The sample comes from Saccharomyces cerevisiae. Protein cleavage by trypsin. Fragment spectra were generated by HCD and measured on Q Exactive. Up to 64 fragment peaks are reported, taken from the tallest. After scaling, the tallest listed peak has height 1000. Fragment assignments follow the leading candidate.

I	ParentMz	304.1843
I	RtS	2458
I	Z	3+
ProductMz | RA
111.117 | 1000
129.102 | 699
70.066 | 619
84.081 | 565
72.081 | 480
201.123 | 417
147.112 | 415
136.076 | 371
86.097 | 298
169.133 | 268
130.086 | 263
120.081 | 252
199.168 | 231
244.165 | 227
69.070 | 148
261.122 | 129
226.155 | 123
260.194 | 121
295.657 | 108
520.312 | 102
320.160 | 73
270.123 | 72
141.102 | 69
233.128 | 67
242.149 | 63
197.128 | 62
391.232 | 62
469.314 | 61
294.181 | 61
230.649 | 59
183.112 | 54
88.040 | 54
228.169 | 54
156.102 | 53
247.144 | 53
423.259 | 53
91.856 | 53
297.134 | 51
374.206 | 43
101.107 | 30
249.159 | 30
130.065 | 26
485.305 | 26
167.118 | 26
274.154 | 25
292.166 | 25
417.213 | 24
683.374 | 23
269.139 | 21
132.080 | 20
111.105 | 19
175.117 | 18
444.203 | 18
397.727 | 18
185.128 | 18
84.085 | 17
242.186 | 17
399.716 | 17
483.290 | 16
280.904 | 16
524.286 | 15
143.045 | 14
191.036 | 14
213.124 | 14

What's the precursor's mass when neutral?
909.531 Da, i.e. (m/z − 1.00728) × 3.

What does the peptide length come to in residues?
Length: 7 residues.

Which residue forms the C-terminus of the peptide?
Residue: lysine (K).

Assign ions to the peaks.
147.11 y1 +K | 260.19 y2 +I | 423.26 y3 +Y | 520.31 y4 +P | 683.37 y5 +Y | 228.17 b2 +VK | 391.23 b3 +Y | 129.10 y1-H2O | 130.09 y1-NH3 | 242.19 y2-H2O | 397.73 y6-NH3^2 | 374.21 b3-NH3 | 70.07 Imm-P | 72.08 Imm-V | 84.08 Imm-K-NH3 | 86.10 Imm-L/I | 101.11 Imm-K | 136.08 Imm-Y

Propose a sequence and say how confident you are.
VKYPYIK
Match probability: 99%

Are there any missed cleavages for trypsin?
1, on the C-terminal side of K2.

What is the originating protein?
Co-chaperone protein SBA1 (SBA1, P28707), residues 112 to 118.

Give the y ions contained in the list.
y1, y2, y3, y4 and y5.

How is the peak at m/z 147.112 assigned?
The peak at m/z 147.112 belongs to y1, i.e. the last residue (K), charge 1+.